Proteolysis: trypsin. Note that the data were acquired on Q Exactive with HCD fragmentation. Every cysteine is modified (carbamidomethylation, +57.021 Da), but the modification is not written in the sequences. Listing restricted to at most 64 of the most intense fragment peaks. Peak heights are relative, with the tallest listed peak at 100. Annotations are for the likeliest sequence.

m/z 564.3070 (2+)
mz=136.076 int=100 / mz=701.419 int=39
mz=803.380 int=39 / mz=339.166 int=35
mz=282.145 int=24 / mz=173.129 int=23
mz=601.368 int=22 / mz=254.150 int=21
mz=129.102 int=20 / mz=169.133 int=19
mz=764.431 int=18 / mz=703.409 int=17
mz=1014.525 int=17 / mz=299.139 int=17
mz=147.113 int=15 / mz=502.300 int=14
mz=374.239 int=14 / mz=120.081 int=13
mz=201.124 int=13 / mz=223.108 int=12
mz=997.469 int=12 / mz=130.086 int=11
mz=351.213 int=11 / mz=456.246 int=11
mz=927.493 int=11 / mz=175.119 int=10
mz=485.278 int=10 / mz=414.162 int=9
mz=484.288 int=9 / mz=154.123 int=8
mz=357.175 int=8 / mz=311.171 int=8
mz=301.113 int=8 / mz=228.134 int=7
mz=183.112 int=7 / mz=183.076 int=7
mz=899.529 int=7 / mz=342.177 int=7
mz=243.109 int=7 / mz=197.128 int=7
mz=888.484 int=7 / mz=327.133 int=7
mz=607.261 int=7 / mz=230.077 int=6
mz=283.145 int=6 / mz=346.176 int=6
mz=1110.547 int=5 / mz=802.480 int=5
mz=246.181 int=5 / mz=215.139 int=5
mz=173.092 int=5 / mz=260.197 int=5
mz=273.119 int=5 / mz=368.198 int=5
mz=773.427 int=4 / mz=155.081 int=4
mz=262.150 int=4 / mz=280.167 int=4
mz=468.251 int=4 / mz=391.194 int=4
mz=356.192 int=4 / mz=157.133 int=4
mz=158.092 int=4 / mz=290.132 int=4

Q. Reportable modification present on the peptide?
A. Negative.

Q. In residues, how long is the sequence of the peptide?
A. It has 9 residues.

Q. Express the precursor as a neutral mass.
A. 1126.599 Da, the result of (m/z minus 1.00728) times 2.

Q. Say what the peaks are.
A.
* 147.113 = y1
* 260.197 = y2
* 374.239 = y3
* 502.300 = y4
* 601.368 = y5
* 764.431 = y6
* 927.493 = y7
* 1014.525 = y8
* 201.124 = b2
* 129.102 = y1-H2O
* 130.086 = y1-NH3
* 484.288 = y4-H2O
* 183.112 = b2-H2O
* 346.176 = b3-H2O
* 173.129 = a2
* 342.177 = internal VQN
* 356.192 = internal QNL
* 136.076 = imm Y

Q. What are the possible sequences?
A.
#1 ISYYVQNLK: 0.99

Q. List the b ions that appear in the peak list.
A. b2.

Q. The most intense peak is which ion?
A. The peak at m/z 136.076 belongs to imm Y, i.e. the immonium ion of tyrosine.

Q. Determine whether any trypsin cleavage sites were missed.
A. There are none.

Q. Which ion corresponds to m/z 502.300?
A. The annotation at m/z 502.300 is y4, which stands for the last 4 residues (QNLK), charge 1+.